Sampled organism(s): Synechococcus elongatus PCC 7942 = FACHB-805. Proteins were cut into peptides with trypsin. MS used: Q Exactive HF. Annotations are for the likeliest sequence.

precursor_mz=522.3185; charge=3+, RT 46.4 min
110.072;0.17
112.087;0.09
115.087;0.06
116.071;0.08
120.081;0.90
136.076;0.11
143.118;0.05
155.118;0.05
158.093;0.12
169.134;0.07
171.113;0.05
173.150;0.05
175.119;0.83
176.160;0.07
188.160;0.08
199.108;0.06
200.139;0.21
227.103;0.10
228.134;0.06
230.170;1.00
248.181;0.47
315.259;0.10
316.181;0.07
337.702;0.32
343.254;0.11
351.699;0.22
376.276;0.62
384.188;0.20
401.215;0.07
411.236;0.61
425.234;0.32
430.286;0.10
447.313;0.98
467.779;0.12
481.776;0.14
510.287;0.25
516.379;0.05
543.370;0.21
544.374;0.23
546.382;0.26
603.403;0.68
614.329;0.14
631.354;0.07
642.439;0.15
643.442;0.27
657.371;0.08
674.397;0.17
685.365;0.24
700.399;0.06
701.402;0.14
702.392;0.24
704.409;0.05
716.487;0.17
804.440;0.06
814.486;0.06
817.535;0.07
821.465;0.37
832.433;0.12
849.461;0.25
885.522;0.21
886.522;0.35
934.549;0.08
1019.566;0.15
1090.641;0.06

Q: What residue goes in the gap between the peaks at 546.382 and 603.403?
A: The spacing of 57.021 matches glycine (G), whose residue mass is 57.021.

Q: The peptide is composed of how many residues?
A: 11 residues.

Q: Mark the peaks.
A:
| m/z | ion |
|---|---|
| 376.276 | y1 +K(tmt) |
| 447.313 | y2 +A |
| 546.382 | y3 +V |
| 603.403 | y4 +G |
| 716.487 | y5 +L |
| 631.354 | b4 |
| 316.181 | b4++ |
| 702.392 | b5 +A |
| 351.699 | b5++ |
| 849.461 | b6 +F |
| 425.234 | b6++ |
| 481.776 | b7++ +L |
| 1019.566 | b8 +G |
| 510.287 | b8++ |
| 430.286 | y2-NH3 |
| 614.329 | b4-NH3 |
| 685.365 | b5-NH3 |
| 832.433 | b6-NH3 |
| 674.397 | a5 |
| 821.465 | a6 |
| 143.118 | internal LG-CO |
| 171.113 | internal LG |
| 228.134 | internal GVA |
| 112.087 | immonium R-NH3 |
| 120.081 | immonium F |
| 230.170 | tag ion |

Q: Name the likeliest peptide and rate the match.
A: {"(tmt)-RGMGAFLGVAK(tmt)": 0.99}
Looks chimeric with: (tmt)-LSLVPER (2+, m/z 521.83): y1 175.119, y3 401.215, b3 543.370, b4 642.439, y6 700.399